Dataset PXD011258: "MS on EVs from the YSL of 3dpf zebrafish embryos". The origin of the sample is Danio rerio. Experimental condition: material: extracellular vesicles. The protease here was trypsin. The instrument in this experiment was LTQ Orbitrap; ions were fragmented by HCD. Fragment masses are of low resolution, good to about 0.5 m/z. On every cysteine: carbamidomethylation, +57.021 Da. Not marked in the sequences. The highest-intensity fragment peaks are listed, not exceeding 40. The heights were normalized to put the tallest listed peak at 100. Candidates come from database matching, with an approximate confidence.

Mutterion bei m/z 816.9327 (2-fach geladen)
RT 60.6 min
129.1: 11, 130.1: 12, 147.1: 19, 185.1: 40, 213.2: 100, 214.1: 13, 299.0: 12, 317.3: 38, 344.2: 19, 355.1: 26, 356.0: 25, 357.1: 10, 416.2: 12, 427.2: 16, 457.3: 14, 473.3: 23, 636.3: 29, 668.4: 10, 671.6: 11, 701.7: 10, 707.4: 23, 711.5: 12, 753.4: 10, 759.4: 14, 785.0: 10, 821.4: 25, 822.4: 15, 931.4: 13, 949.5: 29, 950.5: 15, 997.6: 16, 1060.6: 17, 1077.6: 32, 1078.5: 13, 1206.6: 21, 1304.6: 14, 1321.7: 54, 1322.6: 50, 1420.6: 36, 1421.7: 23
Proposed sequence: VLVDEQQNAYGVAVK
Confidence in the match: very high
Mods: none
Chemical formula: C72H117N19O24
Matched intensity: 77%
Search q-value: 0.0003
Protein match: Inactive all-trans-retinol 13,14-reductase precursor (retsatl, A0A8M1N8E2)
Organism: Danio rerio
Identified fragments:
b2	213.2
y12	1321.7
y12 13C	1322.6
a2	185.1
y3	317.3
y13	1420.6
y10	1077.6
y9	949.5
y6	636.3
y8	821.4
y5	473.3
y13 13C	1421.7
y7	707.4
y11	1206.6
y1	147.1
y10-NH3	1060.6
b9	997.6
b4	427.2
y9 13C	950.5
y8 13C	822.4
y12-NH3	1304.6
y10 13C	1078.5
y4	416.2
y1-NH3	130.1
y1-H2O	129.1